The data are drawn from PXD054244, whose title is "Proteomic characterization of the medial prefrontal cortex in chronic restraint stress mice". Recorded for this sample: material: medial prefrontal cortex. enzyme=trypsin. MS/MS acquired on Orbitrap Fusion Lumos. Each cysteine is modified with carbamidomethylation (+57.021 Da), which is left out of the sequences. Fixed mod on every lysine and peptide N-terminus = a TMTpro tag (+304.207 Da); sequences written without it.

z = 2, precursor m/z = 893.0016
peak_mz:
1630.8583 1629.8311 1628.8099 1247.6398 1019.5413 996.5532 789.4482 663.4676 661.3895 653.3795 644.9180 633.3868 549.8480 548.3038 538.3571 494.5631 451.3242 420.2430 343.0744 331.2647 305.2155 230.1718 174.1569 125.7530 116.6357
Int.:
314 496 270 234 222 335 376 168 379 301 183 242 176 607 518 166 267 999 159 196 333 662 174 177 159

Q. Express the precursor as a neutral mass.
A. The calculation (m/z − 1.00728) × 2 returns 1783.989 Da.

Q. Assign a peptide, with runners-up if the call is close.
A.
1. DQIQTELDSK: high, 99%

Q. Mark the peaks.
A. 305.22 -> intact tag, 420.24 -> b1, 451.32 -> y1, 538.36 -> y2, 548.30 -> b2, 633.39 -> a3, 653.38 -> y3, 661.39 -> b3, 789.45 -> b4, 996.55 -> y6, 1019.54 -> b6, 1247.64 -> b8

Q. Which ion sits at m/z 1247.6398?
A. The ion b8 accounts for m/z 1247.6398: the first 8 residues (DQIQTELD), charge 1+.

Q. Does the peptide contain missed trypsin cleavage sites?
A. Count: 0.

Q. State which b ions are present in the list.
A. b1, b2, b3, b4, b6 and b8.